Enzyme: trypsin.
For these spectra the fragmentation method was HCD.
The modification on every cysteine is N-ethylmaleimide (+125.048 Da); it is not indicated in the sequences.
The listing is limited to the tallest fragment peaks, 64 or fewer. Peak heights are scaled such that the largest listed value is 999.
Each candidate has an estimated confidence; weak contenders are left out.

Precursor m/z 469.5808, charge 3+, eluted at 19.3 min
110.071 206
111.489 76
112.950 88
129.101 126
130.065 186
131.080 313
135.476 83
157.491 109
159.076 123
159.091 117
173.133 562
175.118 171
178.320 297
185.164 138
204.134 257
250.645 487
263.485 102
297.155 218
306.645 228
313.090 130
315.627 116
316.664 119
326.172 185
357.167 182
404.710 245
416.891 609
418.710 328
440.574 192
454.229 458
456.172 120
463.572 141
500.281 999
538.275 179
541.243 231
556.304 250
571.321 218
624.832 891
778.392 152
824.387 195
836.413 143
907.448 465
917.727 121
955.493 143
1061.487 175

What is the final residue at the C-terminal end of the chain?
The residue is lysine (K).

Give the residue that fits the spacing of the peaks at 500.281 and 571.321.
A residue mass of 71.037, that of alanine (A), matches the observed gap of 71.040.

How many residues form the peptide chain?
13 residues long.

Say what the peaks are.
y2 +GK = 204.134, y5 +PAQ = 500.281, y5^2+ = 250.645, y6 +A = 571.321, y9 +PTW = 955.493, y10^2+ +R = 556.304, y11^2+ +H = 624.832, y11^3+ = 416.891, b2 +SA = 159.076, b7 = 836.413, b7^2+ = 418.710, b8 +A = 907.448, b8^2+ = 454.229, b10^2+ +PA = 538.275, y1-H2O = 129.101, b6-H2O^2+ = 316.664, a2 = 131.080, prec-H2O^3+ = 463.572, int(PAQ) = 297.155, H immonium = 110.071, W immonium = 159.091

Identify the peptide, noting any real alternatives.
  SAHRPTWAPAQGK, 0.99